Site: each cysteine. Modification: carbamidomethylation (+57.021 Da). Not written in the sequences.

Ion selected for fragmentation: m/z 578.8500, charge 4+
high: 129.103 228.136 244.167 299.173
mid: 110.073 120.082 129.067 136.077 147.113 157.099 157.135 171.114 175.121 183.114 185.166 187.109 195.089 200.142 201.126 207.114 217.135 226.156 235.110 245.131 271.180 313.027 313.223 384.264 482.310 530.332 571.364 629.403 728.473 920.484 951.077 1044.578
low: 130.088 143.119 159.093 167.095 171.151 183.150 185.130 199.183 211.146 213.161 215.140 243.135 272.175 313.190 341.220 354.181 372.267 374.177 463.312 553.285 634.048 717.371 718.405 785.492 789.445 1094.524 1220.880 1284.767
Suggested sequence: AGVALPFEKSQLTLKVVSAKPK at M+1
Match confidence: 90%
PTMs: none
Calculated mass: 2310.3675 Da
Intensity explained: 45%
From protein: NEDD4-like E3 ubiquitin-protein ligase WWP2 (WWP2, O00308)
Neutral mass: 2311.371 Da (M+1 peak)
Marked peaks:
F immonium: 120.082
b(2): 129.067
y(1)-H2O: 129.103
y(1)-NH3: 130.088
y(1): 147.113
a(3): 200.142
y(2)-H2O: 226.156
b(3): 228.136
y(2): 244.167
a(4): 271.180
b(4): 299.173
int. GVAL: 341.220
y(3): 372.267
int. PFE: 374.177
y(5): 530.332
y(6): 629.403
y(17)^3: 634.048
y(7): 728.473

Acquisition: Organism: Homo sapiens. Protease for the digest: trypsin. MS2 fragmentation method: HCD.